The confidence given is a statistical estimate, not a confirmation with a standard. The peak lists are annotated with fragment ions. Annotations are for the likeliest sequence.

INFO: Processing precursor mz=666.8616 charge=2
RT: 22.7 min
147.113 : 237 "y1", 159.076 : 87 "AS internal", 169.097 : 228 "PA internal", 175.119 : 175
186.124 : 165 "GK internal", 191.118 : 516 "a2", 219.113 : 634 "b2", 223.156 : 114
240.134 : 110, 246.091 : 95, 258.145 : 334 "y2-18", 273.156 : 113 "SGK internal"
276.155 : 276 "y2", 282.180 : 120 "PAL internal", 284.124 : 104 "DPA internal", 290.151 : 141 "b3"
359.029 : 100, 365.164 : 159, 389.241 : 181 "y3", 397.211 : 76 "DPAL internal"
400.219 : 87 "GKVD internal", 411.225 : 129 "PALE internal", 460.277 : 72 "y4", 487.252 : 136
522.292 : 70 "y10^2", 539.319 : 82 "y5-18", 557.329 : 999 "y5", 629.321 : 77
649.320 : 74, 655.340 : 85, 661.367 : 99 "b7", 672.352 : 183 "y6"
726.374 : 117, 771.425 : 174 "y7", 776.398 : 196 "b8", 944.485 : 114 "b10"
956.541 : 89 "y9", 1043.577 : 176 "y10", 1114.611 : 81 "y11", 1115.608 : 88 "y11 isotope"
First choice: FAASGKVDPALEK
Estimated probability: 0.99
Chemical formula: C60H97N15O19 | Calculated monoisotopic mass: 1331.7085 Da | Precursor error: +0.1 ppm | Matched intensity: 82% | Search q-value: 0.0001 | Protein's organism: Madurella mycetomatis | Measured neutral mass: 1331.709 Da

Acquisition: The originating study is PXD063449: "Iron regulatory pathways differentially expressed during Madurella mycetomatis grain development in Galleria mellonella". The biological material was derived from Madurella mycetomatis. Madurella mycetomatis grain formation was studied in a Galleria mellonella larval infection model by transcriptomics. The proteins were cleaved with trypsin. Spectra from Q Exactive, fragmentation method HCD.